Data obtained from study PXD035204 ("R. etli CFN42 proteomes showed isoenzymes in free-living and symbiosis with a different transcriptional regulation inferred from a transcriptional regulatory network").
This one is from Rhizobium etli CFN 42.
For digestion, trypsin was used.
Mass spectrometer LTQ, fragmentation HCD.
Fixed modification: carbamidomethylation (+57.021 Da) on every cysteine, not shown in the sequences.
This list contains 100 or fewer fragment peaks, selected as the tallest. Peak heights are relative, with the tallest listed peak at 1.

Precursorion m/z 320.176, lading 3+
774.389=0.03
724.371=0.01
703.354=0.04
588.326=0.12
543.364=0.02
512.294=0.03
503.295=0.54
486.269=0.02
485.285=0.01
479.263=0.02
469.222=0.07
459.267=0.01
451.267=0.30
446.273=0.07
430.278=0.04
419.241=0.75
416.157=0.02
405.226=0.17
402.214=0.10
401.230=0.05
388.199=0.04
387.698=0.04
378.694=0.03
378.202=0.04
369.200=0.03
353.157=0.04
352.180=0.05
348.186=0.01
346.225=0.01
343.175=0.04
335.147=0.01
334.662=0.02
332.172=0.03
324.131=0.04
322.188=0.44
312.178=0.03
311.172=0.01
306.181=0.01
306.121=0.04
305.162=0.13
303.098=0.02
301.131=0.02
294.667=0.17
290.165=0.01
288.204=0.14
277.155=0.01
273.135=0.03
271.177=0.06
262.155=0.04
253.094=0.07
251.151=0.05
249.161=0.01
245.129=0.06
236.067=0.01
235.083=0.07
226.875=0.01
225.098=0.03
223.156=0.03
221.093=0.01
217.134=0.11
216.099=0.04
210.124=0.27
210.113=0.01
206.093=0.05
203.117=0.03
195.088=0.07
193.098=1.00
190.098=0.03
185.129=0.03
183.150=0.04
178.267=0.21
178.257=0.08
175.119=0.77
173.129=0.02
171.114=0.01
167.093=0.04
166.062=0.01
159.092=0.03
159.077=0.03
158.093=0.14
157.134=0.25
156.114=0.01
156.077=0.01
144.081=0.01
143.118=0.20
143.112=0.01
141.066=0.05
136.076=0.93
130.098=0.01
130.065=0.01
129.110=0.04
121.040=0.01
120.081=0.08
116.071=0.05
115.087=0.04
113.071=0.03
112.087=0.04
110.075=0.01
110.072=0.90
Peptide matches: {"AIADHYLR": "confident"}
Formula: C43H67N13O12
Intensity explained: 41%
Bonds covered: 6 of 7
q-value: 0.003
From protein: Chorismate synthase (aroC, Q2KBP0)
Taxon: Rhizobium etli
Ions assigned:
imm. Y: 136.08
imm. H: 110.07
y1+: 175.12
y3+: 451.27
a2+: 157.13
y4++: 294.67
y2+: 288.20
y1-NH3+: 158.09
y4+: 588.33
y2-NH3+: 271.18
y5++: 352.18
y5-H2O++: 343.18
imm. R-NH3: 112.09
y5+: 703.35
y6++ iso1: 388.20
y6++: 387.70
internal-ADH: 324.13
y6-H2O++: 378.69
b2+: 185.13
y6+: 774.39
internal-DHY: 416.16